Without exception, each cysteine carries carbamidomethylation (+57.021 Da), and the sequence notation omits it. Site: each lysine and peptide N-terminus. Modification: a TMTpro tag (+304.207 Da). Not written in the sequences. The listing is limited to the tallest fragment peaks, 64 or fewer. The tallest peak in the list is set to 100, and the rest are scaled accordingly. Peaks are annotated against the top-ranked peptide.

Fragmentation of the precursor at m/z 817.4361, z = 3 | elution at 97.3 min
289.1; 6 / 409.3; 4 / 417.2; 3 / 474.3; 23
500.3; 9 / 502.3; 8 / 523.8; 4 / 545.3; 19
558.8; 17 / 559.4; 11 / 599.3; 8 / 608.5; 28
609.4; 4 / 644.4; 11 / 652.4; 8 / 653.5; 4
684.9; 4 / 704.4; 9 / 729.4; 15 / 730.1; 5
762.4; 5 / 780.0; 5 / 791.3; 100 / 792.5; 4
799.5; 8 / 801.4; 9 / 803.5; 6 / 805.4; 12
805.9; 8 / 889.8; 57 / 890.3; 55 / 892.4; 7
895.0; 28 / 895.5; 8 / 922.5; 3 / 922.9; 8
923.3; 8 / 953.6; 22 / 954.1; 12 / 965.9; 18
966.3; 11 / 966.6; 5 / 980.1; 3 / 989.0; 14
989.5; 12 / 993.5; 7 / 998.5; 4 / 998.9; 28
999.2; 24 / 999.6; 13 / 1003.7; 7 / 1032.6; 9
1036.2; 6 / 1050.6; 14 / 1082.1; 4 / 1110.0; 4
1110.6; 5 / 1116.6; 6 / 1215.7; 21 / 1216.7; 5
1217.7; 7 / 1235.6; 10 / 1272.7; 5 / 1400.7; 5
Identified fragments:
791.3 y8
608.5 b9²⁺
895.0 b15-H2O²⁺
474.3 y5
953.6 b16²⁺
1215.7 b9
545.3 y6
558.8 b8²⁺
729.4 b12²⁺
1050.6 y11
989.0 b17²⁺
644.4 y7
1235.6 y13
704.4 b4
799.5 b5-H2O
923.3 y19²⁺
993.5 y10
1003.7 b7
892.4 y9
1217.7 y13-H2O
289.1 y3
1116.6 b8
1216.7 b9+i
1272.7 b10
1400.7 b11
780.0 b13²⁺
1110.0 b20²⁺
980.1 b17-H2O²⁺
417.2 y4
Rank 1: EGNVLADLVGQGTTFVAGQGGR
Probability: 99%
Modifications: only the fixed ones; Error: -0.9 ppm; Matched intensity: 51%; Bonds covered: 16 of 21; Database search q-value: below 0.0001; Protein match: GTPase Obg (obg, A0A291Q7Q6); Location: 101-122; Taxon: Streptomyces formicae; Measured neutral mass: 2449.286 Da

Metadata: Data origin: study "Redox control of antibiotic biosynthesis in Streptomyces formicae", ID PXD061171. Sample organism: Streptomyces formicae. Sample details: material: whole-cell biomass; medium: SFM agar; time: 5 days growth. Protein digestion was performed with trypsin. Fragmentation was carried out by CID, with Orbitrap Eclipse as the instrument. Fragment m/z values are accurate only to about 0.5.